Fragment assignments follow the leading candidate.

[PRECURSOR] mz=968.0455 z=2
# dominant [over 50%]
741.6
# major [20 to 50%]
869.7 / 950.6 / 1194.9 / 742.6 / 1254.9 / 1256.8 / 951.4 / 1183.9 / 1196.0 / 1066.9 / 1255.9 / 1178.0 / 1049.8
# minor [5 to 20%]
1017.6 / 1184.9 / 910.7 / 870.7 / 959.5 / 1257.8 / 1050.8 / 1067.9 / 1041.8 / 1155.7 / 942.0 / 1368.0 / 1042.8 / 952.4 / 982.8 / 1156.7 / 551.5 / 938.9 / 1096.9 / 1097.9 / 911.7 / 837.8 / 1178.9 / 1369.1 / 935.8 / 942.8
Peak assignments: [(741.6, "y7"), (869.7, "y8"), (982.8, "y9"), (1096.9, "y10"), (1183.9, "y11"), (1254.9, "y12"), (1368.0, "y13"), (1066.9, "b10"), (1194.9, "b11"), (551.5, "b5-NH3"), (935.8, "b9-H2O"), (1049.8, "b10-NH3"), (1178.0, "b11-NH3"), (959.5, "p-H2O(2+)"), (742.6, "y7 isotope"), (870.7, "y8 isotope"), (1050.8, "b10-NH3 isotope"), (1067.9, "b10 isotope"), (1178.9, "b11-NH3 isotope"), (1184.9, "y11 isotope"), (1196.0, "b11 isotope"), (1255.9, "y12 isotope"), (1369.1, "y13 isotope")]
Ranking:
- QIVNLIASNIQPLQNGGR (confidence 90%)
Modifications: none
Molecular formula: C83H143N27O26
Error: +3.5 ppm
Bonds covered: 7 of 17
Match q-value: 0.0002
Precursor neutral mass: 1934.076 Da
Order not fixed by the main ion series: Q1-L5, P12-R18

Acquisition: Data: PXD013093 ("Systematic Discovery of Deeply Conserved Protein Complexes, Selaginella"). The sample comes from Selaginella moellendorffii. Sample details: run type: fraction series; material: green tissue; extract: native protein extract, size exclusion chromatography; fraction: SEC fraction 23. Enzyme: trypsin. Spectra from Orbitrap Fusion Lumos. Fragment m/z values are accurate only to about 0.5.